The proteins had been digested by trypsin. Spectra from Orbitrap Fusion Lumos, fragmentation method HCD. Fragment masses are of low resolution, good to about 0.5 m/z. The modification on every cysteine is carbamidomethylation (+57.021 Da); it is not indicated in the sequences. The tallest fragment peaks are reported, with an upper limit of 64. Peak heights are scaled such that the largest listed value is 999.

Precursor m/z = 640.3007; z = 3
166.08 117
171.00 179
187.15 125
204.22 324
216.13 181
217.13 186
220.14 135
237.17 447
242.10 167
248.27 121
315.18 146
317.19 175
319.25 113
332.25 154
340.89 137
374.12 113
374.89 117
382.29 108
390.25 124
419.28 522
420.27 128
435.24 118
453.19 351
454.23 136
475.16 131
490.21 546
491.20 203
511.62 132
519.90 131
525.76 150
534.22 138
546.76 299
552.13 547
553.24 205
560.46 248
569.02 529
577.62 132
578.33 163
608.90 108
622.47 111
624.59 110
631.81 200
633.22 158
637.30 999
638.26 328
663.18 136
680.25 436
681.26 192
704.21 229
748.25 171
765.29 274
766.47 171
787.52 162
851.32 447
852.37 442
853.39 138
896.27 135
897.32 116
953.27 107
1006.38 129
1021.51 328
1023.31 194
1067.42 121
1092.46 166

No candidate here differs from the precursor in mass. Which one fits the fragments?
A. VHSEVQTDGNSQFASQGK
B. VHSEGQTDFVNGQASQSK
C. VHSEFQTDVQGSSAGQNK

VHSEVQTDGNSQFASQGK (A).

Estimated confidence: 99%
Peak assignments:
  187.15 y2-NH3
  204.22 y2
  237.17 b2
  315.18 y3-NH3
  319.25 y6++
  332.25 y3
  340.89 b6++
  419.28 y4
  420.27 y4 isotope
  435.24 b4-H2O
  453.19 b4
  454.23 b4 isotope
  490.21 y5
  491.20 y5 isotope
  534.22 b10++ or b5-H2O
  552.13 b5
  553.24 b5 isotope
  577.62 b11++
  637.30 y6
  638.26 y6 isotope
  663.18 b6-NH3
  680.25 b6
  681.26 b6 isotope
  765.29 y7
  766.47 y7 isotope
  896.27 b8
  953.27 b9
  1023.31 y10
  1067.42 b10